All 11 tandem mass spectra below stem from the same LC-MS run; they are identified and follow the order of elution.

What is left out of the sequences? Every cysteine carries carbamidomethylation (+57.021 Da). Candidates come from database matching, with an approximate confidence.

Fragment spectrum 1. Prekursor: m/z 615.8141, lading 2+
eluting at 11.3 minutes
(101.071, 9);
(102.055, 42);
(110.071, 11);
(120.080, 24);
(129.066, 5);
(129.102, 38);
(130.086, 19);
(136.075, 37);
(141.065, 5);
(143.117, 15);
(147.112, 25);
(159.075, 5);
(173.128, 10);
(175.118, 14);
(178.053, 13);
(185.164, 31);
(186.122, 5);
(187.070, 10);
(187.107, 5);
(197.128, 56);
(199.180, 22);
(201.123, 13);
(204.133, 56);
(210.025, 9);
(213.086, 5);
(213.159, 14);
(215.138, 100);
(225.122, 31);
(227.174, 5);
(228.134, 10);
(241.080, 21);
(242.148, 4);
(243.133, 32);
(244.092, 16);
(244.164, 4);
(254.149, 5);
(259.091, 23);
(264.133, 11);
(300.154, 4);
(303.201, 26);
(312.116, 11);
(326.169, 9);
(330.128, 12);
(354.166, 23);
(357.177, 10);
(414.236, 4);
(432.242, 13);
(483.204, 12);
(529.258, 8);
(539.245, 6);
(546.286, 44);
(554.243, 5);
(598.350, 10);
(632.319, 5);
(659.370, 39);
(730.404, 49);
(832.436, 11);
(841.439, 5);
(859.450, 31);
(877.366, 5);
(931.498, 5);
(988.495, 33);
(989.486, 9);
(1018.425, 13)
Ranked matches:
1. ELEEALNEVGK - 99%
Intensity explained: 64%; Bond coverage: 9 of 10; Protein match: SAP DNA-binding domain-containing protein (DDB_G0279639, Q54WI5); Protein's organism: Dictyostelium discoideum; Observed mass: 1229.614 Da
Explained peaks: 102.055 a1 | 129.102 y1-H2O | 130.086 y1-NH3 | 147.112 y1 | 186.122 y2-H2O | 187.107 y2-NH3 | 204.133 y2 | 215.138 a2 | 225.122 b2-H2O | 228.134 int(LN) | 241.080 int(EE-H2O) | 243.133 b2 | 244.092 int(NE) | 259.091 int(EE) | 303.201 y3 | 312.116 int(EEA-H2O) | 330.128 int(EEA) | 354.166 b3-H2O | 357.177 int(LNE) | 414.236 y4-H2O | 432.242 y4 | 483.204 b4-H2O | 529.258 y5-NH3 | 546.286 y5 | 554.243 b5-H2O | 659.370 y6 | 730.404 y7 | 841.439 y8-H2O | 859.450 y8 | 988.495 y9

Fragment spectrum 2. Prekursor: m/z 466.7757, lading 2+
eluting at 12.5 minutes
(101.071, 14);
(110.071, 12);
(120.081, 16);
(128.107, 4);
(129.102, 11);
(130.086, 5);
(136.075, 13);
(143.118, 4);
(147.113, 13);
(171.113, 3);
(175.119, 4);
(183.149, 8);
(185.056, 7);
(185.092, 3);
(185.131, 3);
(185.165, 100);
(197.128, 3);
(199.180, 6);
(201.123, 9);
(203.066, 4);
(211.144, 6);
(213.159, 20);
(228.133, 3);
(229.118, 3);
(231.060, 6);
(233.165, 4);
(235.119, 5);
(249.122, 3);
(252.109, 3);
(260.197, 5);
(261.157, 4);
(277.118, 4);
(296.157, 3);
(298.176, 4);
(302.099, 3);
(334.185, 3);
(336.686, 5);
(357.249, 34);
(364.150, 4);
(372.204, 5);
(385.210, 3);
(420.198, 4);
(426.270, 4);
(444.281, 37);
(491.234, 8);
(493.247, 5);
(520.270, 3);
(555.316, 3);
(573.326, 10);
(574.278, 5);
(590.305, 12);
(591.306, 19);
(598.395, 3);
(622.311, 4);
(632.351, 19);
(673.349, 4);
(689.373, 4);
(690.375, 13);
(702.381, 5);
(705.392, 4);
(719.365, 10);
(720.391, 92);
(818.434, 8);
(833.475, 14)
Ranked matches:
1. VIFESPIK - 99%
Intensity explained: 61%; Bond coverage: 7 of 7; Protein match: Cell surface glycoprotein gp138A (GP138A, P34115); Protein's organism: Dictyostelium discoideum; Observed mass: 931.537 Da
Explained peaks: 120.081 immonium F | 129.102 y1-H2O | 130.086 y1-NH3 | 147.113 y1 | 183.149 int(PI-CO) | 185.092 int(SP) | 185.165 a2 | 211.144 int(PI) | 213.159 b2 | 249.122 int(FE-CO) | 260.197 y2 | 277.118 int(FE) | 298.176 int(SPI) | 357.249 y3 | 364.150 int(FES) | 426.270 y4-H2O | 444.281 y4 | 555.316 y5-H2O | 573.326 y5 | 673.349 b6 | 702.381 y6-H2O | 720.391 y6 | 833.475 y7

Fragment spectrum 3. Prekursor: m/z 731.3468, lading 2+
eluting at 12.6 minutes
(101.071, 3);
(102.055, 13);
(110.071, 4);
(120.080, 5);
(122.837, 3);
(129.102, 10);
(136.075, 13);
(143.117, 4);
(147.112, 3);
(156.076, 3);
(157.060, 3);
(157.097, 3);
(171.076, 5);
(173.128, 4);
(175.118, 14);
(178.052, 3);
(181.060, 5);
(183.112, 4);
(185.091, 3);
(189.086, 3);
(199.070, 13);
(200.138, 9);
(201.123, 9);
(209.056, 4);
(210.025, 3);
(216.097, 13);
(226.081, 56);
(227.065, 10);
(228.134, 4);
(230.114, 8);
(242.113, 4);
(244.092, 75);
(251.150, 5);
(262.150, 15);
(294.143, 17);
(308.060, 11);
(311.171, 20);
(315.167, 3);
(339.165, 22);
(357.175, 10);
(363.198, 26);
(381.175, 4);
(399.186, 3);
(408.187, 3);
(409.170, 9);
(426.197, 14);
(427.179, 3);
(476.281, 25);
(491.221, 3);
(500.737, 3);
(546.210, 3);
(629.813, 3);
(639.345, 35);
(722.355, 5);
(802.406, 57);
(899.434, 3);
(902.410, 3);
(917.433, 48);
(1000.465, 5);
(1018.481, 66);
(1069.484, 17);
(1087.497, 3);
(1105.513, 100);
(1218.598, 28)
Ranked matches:
1. ENLSTDYYLTSR - 99%
Intensity explained: 78%; Bond coverage: 10 of 11; Protein match: HTH La-type RNA-binding domain-containing protein (DDB_G0289333, Q54HN9); Protein's organism: Dictyostelium discoideum; Observed mass: 1460.679 Da
Explained peaks: 102.055 a1 | 136.075 immonium Y | 171.076 int(ST-H2O) | 173.128 int(LS-CO) | 175.118 y1 | 183.112 int(LS-H2O) | 189.086 int(ST) | 200.138 int(NL-CO) | 201.123 int(LS) | 216.097 a2 | 226.081 b2-H2O | 227.065 b2-NH3 | 228.134 int(NL) | 244.092 b2 | 262.150 y2 | 315.167 int(NLS) | 339.165 b3-H2O | 357.175 b3 | 363.198 y3 | 426.197 b4-H2O | 427.179 b4-NH3 | 476.281 y4 | 500.737 y8-H2O²⁺ | 639.345 y5 | 802.406 y6 | 917.433 y7 | 1000.465 y8-H2O | 1018.481 y8 | 1087.497 y9-H2O | 1105.513 y9 | 1218.598 y10

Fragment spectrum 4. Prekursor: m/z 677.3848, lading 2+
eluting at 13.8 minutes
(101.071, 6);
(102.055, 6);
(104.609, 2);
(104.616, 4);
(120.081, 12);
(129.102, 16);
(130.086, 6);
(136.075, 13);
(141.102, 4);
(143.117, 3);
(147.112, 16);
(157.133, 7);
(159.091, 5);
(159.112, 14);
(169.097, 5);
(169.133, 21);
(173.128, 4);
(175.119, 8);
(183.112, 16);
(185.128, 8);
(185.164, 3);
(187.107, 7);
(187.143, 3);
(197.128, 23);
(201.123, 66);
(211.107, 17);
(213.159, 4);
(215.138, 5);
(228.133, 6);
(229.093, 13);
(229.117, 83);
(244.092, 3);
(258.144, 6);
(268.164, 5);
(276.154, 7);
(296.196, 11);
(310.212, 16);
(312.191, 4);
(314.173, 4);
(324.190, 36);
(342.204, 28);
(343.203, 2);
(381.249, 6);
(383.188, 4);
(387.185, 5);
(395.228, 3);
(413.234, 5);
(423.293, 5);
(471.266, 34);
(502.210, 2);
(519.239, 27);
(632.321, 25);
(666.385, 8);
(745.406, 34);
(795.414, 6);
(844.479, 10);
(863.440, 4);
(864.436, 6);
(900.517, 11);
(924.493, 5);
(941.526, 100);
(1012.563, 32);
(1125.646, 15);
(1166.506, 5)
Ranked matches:
1. EVIAPVIINEEK - 99%
Intensity explained: 80%; Bond coverage: 9 of 11; Protein match: AMP-dependent synthetase/ligase domain-containing protein (DDB_G0270106, Q55CD5); Protein's organism: Dictyostelium discoideum; Observed mass: 1352.755 Da
Explained peaks: 102.055 a1 | 129.102 y1-H2O | 130.086 y1-NH3 | 141.102 int(AP-CO) | 147.112 y1 | 157.133 int(IA-CO) | 169.097 int(AP) | 169.133 int(PV-CO) | 185.128 int(IA) | 185.164 int(VI-CO) | 197.128 int(PV) | 201.123 a2 | 211.107 b2-H2O | 213.159 int(VI) | 228.133 int(IN) | 229.117 b2 | 244.092 int(NE) | 258.144 y2-H2O | 268.164 int(APV) | 276.154 y2 | 310.212 int(PVI) | 324.190 b3-H2O | 342.204 b3 | 381.249 int(VIAP) | 387.185 y3-H2O | 395.228 b4-H2O | 413.234 b4 | 423.293 int(PVII) | 471.266 y8²⁺ | 502.210 y4-NH3 | 519.239 y4 | 632.321 y5 | 745.406 y6 | 844.479 y7 | 924.493 y8-NH3 | 941.526 y8 | 1012.563 y9 | 1125.646 y10

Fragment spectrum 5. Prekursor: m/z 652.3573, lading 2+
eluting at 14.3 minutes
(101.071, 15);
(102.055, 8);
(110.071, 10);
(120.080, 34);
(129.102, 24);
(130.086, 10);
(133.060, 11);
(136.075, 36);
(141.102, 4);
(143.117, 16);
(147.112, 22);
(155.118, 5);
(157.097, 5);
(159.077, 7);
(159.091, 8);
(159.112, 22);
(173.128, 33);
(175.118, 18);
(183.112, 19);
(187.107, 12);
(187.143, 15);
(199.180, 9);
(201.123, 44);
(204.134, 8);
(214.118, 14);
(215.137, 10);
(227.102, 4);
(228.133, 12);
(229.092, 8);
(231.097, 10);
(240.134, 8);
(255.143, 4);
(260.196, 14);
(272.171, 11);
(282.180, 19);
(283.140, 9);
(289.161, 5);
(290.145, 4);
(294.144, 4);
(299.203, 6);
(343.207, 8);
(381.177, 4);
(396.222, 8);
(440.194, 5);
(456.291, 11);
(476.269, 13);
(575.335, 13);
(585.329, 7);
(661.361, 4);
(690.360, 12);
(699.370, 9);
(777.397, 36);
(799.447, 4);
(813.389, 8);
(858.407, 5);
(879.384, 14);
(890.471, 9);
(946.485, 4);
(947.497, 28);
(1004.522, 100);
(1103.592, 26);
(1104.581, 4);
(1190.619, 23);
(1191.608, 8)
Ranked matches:
1. ISVGGLSDVSEIK - 99%
Intensity explained: 58%; Bond coverage: 11 of 12; Protein match: Lon protease homolog, mitochondrial 2 (DDB_0217928, Q550C8); Protein's organism: Dictyostelium discoideum; Observed mass: 1302.700 Da
Explained peaks: 102.055 immonium E | 129.102 y1-H2O | 130.086 y1-NH3 | 147.112 y1 | 157.097 int(VG) | 159.112 int(SV-CO) | 173.128 a2 | 183.112 b2-H2O | 187.107 int(SV) | 201.123 b2 | 214.118 int(VGG) | 228.133 int(GGL) | 260.196 y2 | 282.180 b3-H2O | 396.222 b5-H2O | 476.269 y4 | 575.335 y5 | 690.360 y6 | 777.397 y7 | 890.471 y8 | 947.497 y9 | 1004.522 y10 | 1103.592 y11 | 1190.619 y12

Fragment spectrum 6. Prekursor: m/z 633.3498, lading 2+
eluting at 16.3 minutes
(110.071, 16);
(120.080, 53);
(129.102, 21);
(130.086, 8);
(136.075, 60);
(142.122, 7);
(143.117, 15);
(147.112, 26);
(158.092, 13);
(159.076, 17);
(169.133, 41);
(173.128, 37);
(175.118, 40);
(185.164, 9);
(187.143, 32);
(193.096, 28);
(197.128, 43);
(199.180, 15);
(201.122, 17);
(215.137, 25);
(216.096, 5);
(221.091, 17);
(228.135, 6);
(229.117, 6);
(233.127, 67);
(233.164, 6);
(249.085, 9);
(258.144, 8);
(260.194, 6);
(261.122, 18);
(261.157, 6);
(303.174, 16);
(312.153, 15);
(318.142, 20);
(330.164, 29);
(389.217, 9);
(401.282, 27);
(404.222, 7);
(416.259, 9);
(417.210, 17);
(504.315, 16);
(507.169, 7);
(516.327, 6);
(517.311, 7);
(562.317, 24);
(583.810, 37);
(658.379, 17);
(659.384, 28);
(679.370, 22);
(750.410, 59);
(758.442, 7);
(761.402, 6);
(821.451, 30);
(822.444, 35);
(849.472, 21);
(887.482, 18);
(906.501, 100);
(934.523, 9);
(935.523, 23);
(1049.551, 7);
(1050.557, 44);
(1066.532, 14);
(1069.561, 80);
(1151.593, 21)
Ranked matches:
1. VPYGVAYDLIR - 99%
Intensity explained: 41%; Bond coverage: 8 of 10; Protein match: ribonuclease Z (DDB_G0277337, B0G112); Protein's organism: Dictyostelium discoideum; Observed mass: 1264.685 Da
Explained peaks: 136.075 immonium Y | 158.092 y1-NH3 | 169.133 a2 | 175.118 y1 | 197.128 b2 | 228.135 int(GVA) | 318.142 int(PYG) | 389.217 a4 | 401.282 y3 | 417.210 b4 | 583.810 y10²⁺ | 679.370 y5 | 750.410 y6 | 849.472 y7 | 906.501 y8 | 1069.561 y9

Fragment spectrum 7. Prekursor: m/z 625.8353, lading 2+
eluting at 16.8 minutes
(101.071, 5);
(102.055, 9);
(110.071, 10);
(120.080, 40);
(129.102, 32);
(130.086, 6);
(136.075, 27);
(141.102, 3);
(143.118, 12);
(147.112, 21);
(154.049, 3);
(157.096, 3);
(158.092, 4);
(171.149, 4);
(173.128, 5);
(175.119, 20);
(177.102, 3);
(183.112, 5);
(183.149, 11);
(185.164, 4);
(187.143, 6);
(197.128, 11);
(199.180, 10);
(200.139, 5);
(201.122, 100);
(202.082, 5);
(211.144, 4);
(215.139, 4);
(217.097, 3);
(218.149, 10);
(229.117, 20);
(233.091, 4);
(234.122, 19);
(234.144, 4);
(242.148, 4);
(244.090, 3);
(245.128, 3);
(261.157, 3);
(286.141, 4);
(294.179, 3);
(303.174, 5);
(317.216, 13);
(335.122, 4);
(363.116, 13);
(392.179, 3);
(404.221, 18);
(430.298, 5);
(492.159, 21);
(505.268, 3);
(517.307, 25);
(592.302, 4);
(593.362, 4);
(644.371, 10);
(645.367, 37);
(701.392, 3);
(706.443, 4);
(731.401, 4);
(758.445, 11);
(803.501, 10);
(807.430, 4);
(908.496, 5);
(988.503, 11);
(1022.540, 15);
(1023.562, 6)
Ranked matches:
1. DLNSDLYLVAK - 99%
Intensity explained: 39%; Bond coverage: 8 of 10; Protein match: SH3 domain-containing protein (docA, Q54DS6); Protein's organism: Dictyostelium discoideum; Observed mass: 1249.656 Da
Explained peaks: 129.102 y1-H2O | 130.086 y1-NH3 | 136.075 immonium Y | 147.112 y1 | 200.139 y2-H2O | 201.122 a2 | 218.149 y2 | 229.117 b2 | 317.216 y3 | 392.179 int(DLY) | 430.298 y4 | 593.362 y5 | 706.443 y6 | 908.496 y8 | 1022.540 y9

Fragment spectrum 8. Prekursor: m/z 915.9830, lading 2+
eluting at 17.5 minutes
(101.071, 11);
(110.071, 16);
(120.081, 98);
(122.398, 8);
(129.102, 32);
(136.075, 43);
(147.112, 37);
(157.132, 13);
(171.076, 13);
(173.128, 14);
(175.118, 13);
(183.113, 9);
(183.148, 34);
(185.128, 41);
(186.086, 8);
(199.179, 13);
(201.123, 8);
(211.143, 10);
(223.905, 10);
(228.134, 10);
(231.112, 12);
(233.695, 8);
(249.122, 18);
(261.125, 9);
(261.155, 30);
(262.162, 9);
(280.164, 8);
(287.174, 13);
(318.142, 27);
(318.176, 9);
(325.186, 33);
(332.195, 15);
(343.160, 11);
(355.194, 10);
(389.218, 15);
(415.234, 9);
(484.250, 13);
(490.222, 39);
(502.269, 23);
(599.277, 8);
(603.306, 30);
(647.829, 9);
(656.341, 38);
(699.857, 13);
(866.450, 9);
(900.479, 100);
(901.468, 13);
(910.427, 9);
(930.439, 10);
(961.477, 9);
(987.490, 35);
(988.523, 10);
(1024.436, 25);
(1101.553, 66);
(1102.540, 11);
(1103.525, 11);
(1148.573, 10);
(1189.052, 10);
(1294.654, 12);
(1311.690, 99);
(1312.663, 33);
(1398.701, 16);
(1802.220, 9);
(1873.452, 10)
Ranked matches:
1. LAFTSPINSPSLLNDNK - 99%
Intensity explained: 65%; Bond coverage: 10 of 16; Protein match: RhoGEF domain-containing protein (gxcCC, Q54XA7); Protein's organism: Dictyostelium discoideum; Observed mass: 1829.951 Da
Explained peaks: 120.081 immonium F | 129.102 y1-H2O | 147.112 y1 | 157.132 a2 | 173.128 int(SL-CO) | 183.113 int(SL-H2O) | 183.148 int(PI-CO) | 185.128 b2 | 201.123 int(SL) | 211.143 int(PI) | 228.134 int(IN) | 231.112 int(FT-H2O) | 249.122 int(FT) | 261.155 y2 | 325.186 int(PIN) | 332.195 b3 | 343.160 int(LND) | 415.234 b4-H2O | 490.222 y4 | 502.269 b5-H2O | 603.306 y5 | 647.829 y12-NH3²⁺ | 656.341 y12²⁺ | 699.857 y13²⁺ | 900.479 y8 | 1101.553 y10 | 1294.654 y12-NH3 | 1311.690 y12 | 1398.701 y13

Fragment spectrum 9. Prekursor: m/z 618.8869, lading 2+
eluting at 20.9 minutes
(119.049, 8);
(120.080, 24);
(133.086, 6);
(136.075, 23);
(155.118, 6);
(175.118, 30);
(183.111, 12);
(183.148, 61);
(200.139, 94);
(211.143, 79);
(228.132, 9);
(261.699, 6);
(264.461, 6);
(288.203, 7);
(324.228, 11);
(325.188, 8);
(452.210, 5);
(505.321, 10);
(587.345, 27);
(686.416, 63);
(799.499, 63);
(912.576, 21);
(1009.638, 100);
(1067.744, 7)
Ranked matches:
1. NLPLIVAEVLR - 99%
Intensity explained: 85%; Bond coverage: 7 of 10; Protein match: Protein pirA (pirA, Q6UK63); Protein's organism: Dictyostelium discoideum; Observed mass: 1235.759 Da
Explained peaks: 175.118 y1 | 183.148 int(LP-CO) | 200.139 a2 | 211.143 int(LP) | 228.132 b2 | 288.203 y2 | 324.228 int(LPL) | 325.188 b3 | 505.321 y9²⁺ | 587.345 y5 | 686.416 y6 | 799.499 y7 | 912.576 y8 | 1009.638 y9

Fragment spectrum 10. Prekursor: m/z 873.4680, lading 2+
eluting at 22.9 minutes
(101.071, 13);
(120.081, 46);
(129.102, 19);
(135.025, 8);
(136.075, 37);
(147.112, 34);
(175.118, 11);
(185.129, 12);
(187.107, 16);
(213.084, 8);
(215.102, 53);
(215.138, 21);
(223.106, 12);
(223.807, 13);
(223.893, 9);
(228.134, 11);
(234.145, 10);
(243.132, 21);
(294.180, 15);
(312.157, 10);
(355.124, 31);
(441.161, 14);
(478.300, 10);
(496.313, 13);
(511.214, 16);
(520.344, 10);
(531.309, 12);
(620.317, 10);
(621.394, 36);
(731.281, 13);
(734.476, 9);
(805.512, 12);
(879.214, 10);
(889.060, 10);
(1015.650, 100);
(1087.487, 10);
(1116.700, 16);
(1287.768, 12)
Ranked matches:
1. VDEDGNTPLAITLLFK - 99%
Intensity explained: 63%; Bond coverage: 10 of 15; Observed mass: 1744.921 Da
Explained peaks: 120.081 immonium F | 129.102 y1-H2O | 147.112 y1 | 185.129 int(LA) | 187.107 a2 | 215.102 b2 | 215.138 int(IT) | 294.180 y2 | 441.161 b4-H2O | 496.313 int(PLAIT) | 520.344 y4 | 621.394 y5 | 731.281 b7 | 734.476 y6 | 805.512 y7 | 1015.650 y9 | 1116.700 y10 | 1287.768 y12

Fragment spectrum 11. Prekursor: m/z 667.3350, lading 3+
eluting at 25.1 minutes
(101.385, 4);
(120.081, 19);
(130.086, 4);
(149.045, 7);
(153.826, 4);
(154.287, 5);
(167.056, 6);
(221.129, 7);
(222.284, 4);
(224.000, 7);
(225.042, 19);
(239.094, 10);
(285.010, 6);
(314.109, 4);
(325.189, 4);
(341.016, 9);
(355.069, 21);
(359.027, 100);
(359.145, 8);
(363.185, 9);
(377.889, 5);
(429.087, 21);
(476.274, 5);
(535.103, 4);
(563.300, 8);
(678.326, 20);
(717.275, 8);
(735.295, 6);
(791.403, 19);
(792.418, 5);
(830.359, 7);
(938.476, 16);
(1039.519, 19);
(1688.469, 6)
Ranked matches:
1. TM[Oxidation]DQATALLTFIDSISEK - 90%
Intensity explained: 35%; Bond coverage: 8 of 17; Protein match: RNA cytidine acetyltransferase (nat10, Q55EJ3); Protein's organism: Dictyostelium discoideum; Observed mass: 1998.983 Da
Explained peaks: 120.081 immonium F | 130.086 y1-NH3 | 363.185 y3 | 476.274 y4 | 563.300 y5 | 678.326 y6 | 717.275 b7-H2O | 735.295 b7 | 791.403 y7 | 830.359 b8-H2O | 938.476 y8 | 1039.519 y9

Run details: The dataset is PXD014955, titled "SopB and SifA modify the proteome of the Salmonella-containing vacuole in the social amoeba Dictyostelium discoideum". The study's record names Dictyostelium discoideum and Salmonella enterica subsp. enterica serovar Typhimurium str. 14028S. Sample conditions: fraction: gel slice 3. Proteolytic enzyme: trypsin. These are HCD spectra acquired on Q Exactive.